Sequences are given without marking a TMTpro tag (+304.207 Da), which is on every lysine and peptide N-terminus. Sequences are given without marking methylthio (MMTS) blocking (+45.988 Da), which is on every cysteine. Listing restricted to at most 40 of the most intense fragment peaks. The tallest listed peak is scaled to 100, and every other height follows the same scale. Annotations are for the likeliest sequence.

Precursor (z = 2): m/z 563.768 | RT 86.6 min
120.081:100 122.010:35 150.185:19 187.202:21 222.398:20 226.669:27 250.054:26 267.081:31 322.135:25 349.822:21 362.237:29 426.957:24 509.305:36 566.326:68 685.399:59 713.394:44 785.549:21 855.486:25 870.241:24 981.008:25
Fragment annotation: imm F = 120.08 | b1 = 362.24 | b2 = 509.31 | b3 = 566.33 | a4 = 685.40 | b4 = 713.39
Ranking: {"GFGFVCF": "good, 95%"}
Mods: only the fixed ones
Formula: C48[13C]7H76N8[15N]2O11S2
Bond coverage: 4 of 6
Peptide ends: one end was not made by the enzyme

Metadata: Derived from Homo sapiens. Conditions of this sample: strain: LNCaP; material: nuclear lysate. For digestion, trypsin was used. Tandem mass spectra were obtained on Orbitrap Exploris 480 by means of HCD fragmentation.